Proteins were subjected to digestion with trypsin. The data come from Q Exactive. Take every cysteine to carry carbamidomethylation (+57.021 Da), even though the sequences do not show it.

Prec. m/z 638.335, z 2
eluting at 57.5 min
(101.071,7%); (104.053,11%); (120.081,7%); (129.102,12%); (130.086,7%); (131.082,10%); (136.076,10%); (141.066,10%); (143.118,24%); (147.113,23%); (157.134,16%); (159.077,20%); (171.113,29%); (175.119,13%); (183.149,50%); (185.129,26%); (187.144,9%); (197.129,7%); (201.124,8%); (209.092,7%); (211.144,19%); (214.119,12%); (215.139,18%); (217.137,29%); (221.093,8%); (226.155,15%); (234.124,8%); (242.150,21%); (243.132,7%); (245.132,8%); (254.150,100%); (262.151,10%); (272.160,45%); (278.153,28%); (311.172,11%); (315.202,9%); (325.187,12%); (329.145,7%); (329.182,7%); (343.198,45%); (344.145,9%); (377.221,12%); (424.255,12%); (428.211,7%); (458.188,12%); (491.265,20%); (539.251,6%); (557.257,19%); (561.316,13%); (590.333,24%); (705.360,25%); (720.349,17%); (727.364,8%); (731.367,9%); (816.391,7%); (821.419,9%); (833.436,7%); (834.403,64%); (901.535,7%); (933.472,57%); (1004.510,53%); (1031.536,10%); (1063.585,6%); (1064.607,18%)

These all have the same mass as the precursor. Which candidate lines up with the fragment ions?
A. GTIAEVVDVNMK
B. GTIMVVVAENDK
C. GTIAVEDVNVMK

C.

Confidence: 0.99
Peak identities: immonium M (104.053) | y1-H2O (129.102) | y1-NH3 (130.086) | a2 (131.082) | b2-H2O (141.066) | internal AV-CO (143.118) | y1 (147.113) | internal IA-CO (157.134) | b2 (159.077) | internal AV (171.113) | internal IA (185.129) | internal TI-CO (187.144) | internal TI-H2O (197.129) | internal VN (214.119) | internal TI (215.139) | b3-H2O (254.150) | b3 (272.160) | y2 (278.153) | a4 (315.202) | b4-H2O (325.187) | internal DVN (329.145) | b4 (343.198) | internal VED (344.145) | y3 (377.221) | b5-H2O (424.255) | internal DVNV (428.211) | internal EDVN (458.188) | y4 (491.265) | y5 (590.333) | y6 (705.360) | y7-H2O (816.391) | y7 (834.403) | y8 (933.472) | y9 (1004.510)